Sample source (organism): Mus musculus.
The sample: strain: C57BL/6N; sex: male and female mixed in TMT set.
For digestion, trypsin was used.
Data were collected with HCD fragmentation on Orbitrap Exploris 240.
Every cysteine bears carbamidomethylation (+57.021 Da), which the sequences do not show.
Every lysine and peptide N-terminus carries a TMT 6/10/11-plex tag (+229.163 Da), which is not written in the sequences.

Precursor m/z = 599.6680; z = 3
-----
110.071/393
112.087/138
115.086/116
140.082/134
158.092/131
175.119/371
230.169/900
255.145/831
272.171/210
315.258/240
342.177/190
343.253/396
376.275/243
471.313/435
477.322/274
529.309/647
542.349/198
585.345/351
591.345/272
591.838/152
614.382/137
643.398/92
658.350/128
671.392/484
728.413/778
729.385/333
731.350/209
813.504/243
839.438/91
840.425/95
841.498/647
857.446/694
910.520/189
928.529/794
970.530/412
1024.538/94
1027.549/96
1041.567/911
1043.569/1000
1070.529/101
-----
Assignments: immonium H 110.07, whole tag 230.17, y1 376.28, y2 477.32, y3 614.38, b5 731.35, b8 1070.53
Top candidate: GDNQSPIELHTK
Estimated confidence: 0.85
Close rivals: none in contention
PTMs: only the fixed ones
Chemical formula: C72[13C]8H131N19[15N]2O25
Calculated mass: 1795.9834 Da
Precursor mass error: -0.7 ppm
Matched intensity: 16%
Bond coverage: 5 of 11
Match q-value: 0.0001
Protein: Carbonic anhydrase 3 (Ca3, P16015)
Protein positions: 25-36
Organism: Mus musculus
Order not shown by the fragments: G1-S5, P6-E8
Probably mixed in: LQAEGLSPR [z=2] - y1 175.12, y2 272.17, b2 471.31, y5 529.31, b3 542.35, y6 658.35, b4 671.39, b5 728.41, y7 729.39, b6 841.50, y8 857.45, b7 928.53